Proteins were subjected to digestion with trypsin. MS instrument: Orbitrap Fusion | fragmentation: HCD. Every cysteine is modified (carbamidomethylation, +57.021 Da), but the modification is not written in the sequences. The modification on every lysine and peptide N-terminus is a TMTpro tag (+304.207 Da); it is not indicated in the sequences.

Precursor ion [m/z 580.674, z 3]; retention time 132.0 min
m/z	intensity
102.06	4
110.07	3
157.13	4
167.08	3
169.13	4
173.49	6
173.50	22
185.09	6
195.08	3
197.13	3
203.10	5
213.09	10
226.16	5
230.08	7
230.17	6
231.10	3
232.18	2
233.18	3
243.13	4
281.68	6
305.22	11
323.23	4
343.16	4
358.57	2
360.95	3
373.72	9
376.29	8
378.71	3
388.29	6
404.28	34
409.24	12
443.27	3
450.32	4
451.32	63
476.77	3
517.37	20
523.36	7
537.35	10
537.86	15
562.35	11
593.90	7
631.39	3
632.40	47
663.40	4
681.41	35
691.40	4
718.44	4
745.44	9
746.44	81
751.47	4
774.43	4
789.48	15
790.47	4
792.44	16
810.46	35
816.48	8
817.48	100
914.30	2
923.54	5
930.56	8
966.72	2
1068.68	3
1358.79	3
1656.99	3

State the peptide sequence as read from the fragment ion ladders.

At charge 3+, a precursor m/z of 580.674 gives a neutral mass of 1739.000 Da.

y series (read from the C-terminus; start 19.018, water plus a proton):
y1 451.32: +432.30 = K(+304.21)
y3 681.41: +230.09 = possibly E + T, or M + V
y4 810.46: +129.05 = E
y5 923.54: +113.08 = L/I
Interval from the last y ion to the full peptide (MH+): 816.47 = a gap, not read here

b series, read from the N-terminus, beginning at a proton (1.007):
b1 404.28: +403.27 = V with the terminal +304.21
b2 517.37: +113.09 = L/I
b3 632.40: +115.03 = D
b4 746.44: +114.04 = N
b5 817.48: +71.04 = A
b6 930.56: +113.08 = L/I

Sequence with mass gaps: VLDNALE[230.09 Da]K. L = Leu or Ile.

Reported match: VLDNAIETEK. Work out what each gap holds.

TE accounts for the 230.09 gap (calc. 230.090).
Peptide mass: 1738.996 Da (calculated).

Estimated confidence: confident, 99%
Matched peaks:
- y1, 451.32
- y1++, 226.16
- y3, 681.41
- y4, 810.46
- y5, 923.54
- b1, 404.28
- b2, 517.37
- b3, 632.40
- b4, 746.44
- b5, 817.48
- b6, 930.56
- y2-H2O, 562.35
- y2-H2O++, 281.68
- y3-H2O, 663.40
- y4-H2O, 792.44
- a1, 376.29
- a4, 718.44
- a5, 789.48
- int. ET-CO, 203.10
- int. ET-H2O, 213.09
- int. DN, 230.08
- int. ET, 231.10
- int. IE, 243.13
- int. LDN, 343.16
- immonium E, 102.06
- tag ion, 305.22